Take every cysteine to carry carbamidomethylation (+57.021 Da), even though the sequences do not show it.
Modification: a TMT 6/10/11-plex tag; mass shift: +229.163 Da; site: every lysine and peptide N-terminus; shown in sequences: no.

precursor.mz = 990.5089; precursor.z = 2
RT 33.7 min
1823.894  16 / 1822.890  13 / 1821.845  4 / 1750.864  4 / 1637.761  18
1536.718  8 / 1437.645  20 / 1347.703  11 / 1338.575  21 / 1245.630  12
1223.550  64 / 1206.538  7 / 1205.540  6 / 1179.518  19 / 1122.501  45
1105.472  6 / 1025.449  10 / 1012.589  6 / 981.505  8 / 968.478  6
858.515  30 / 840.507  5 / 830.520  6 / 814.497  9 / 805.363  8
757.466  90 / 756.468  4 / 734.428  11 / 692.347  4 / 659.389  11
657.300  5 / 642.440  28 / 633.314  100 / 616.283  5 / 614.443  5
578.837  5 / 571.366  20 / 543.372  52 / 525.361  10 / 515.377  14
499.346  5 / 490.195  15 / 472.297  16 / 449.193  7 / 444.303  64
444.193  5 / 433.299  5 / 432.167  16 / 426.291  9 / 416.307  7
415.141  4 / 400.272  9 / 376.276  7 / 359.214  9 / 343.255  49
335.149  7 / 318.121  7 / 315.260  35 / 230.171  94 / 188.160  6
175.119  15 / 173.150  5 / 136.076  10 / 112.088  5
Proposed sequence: LTVVDTPGYGDAINCR (confident, 99%)
Modified residues: only the fixed ones
Monoisotopic mass: 1978.9985 Da
Precursor mass error: +2.4 ppm
Cleavages seen: 13 of 15
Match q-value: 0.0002
Protein match: Septin-2 (SEPTIN2, Q15019)
Location: 97-112
Precursor neutral mass: 1979.003 Da
What each peak is:
1823.894  16 <unassigned> / 1822.890  13 <unassigned> / 1821.845  4 <unassigned> / 1750.864  4 <unassigned> / 1637.761  18 <y15>
1536.718  8 <y14> / 1437.645  20 <y13> / 1347.703  11 <b11> / 1338.575  21 <y12> / 1245.630  12 <unassigned>
1223.550  64 <y11> / 1206.538  7 <y11-H2O 13C> / 1205.540  6 <y11-H2O> / 1179.518  19 <unassigned> / 1122.501  45 <y10>
1105.472  6 <y10-NH3> / 1025.449  10 <y9> / 1012.589  6 <b8> / 981.505  8 <parent-H2O 2+> / 968.478  6 <unassigned>
858.515  30 <b6> / 840.507  5 <b6-H2O> / 830.520  6 <a6> / 814.497  9 <unassigned> / 805.363  8 <y7>
757.466  90 <b5> / 756.468  4 <unassigned> / 734.428  11 <unassigned> / 692.347  4 <unassigned> / 659.389  11 <unassigned>
657.300  5 <unassigned> / 642.440  28 <b4> / 633.314  100 <y5> / 616.283  5 <y5-NH3> / 614.443  5 <a4>
578.837  5 <unassigned> / 571.366  20 <unassigned> / 543.372  52 <b3> / 525.361  10 <b3-H2O> / 515.377  14 <a3>
499.346  5 <unassigned> / 490.195  15 <internal PGYGD> / 472.297  16 <unassigned> / 449.193  7 <y3> / 444.303  64 <b2>
444.193  5 <unassigned> / 433.299  5 <unassigned> / 432.167  16 <y3-NH3> / 426.291  9 <b2-H2O> / 416.307  7 <a2>
415.141  4 <unassigned> / 400.272  9 <unassigned> / 376.276  7 <unassigned> / 359.214  9 <unassigned> / 343.255  49 <b1>
335.149  7 <y2> / 318.121  7 <y2-NH3> / 315.260  35 <a1> / 230.171  94 <whole tag> / 188.160  6 <unassigned>
175.119  15 <y1> / 173.150  5 <unassigned> / 136.076  10 <Imm-Y> / 112.088  5 <Imm-R-NH3>

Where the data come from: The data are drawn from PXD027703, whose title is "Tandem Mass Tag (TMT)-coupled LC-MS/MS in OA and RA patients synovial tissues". Species sampled: Homo sapiens. Recorded for this sample: run type: fraction series; material: synovial tissue; mixed groups: rheumatoid arthritis pools and osteoarthritis pools; extract: high pH reversed-phase peptide fraction. Enzyme used for proteolysis: trypsin. The spectra come from Q Exactive, and fragmentation was by HCD.